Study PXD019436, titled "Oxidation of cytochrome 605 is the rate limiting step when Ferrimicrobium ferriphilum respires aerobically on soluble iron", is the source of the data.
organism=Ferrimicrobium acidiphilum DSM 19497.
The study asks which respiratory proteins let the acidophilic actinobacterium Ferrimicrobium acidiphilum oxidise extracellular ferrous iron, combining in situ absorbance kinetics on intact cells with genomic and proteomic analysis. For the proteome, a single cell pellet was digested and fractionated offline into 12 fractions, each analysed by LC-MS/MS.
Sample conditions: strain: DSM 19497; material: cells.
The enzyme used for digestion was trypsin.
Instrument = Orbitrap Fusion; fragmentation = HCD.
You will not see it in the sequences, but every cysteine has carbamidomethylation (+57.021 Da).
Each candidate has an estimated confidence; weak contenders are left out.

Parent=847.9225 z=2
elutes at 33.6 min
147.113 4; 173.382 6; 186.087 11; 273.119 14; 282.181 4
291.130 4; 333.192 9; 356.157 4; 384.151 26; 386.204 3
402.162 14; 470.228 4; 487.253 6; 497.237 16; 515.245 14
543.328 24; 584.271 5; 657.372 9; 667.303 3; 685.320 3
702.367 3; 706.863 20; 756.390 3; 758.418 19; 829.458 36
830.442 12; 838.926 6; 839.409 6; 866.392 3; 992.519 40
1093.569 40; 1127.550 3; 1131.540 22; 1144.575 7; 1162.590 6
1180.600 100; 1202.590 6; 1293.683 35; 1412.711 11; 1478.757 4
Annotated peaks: 1180.600 -> y10, 992.519 -> y8, 1093.569 -> y9, 829.458 -> y7, 1293.683 -> y11, 384.151 -> b4-H2O, 543.328 -> y4, 758.418 -> y6, 497.237 -> b5-H2O, 515.245 -> b5, 273.119 -> int. SGQ, 402.162 -> b4, 186.087 -> int. GQ, 657.372 -> y5, 333.192 -> y2, 839.409 -> parent-NH3 2+, 487.253 -> a5, 1162.590 -> y10-H2O, 584.271 -> b6-H2O, 1478.757 -> y13, 147.113 -> y1, 386.204 -> int. SGQL, 866.392 -> b8, 685.320 -> b7-H2O, 702.367 -> y12-H2O 2+
Possible identities:
1. ESGQLSTYATNPLWK	99%
Elemental formula: C76H115N19O25
Intensity explained: 80%
Bonds covered: 11 of 14
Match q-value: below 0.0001
Source protein: Bacterial extracellular solute-binding protein (FEAC_15970, A0A0D8FTR0)
Protein positions: 261-275
Measured neutral mass: 1693.830 Da
Residues the ladder does not order: E1-S2, G3-Q4, P12-L13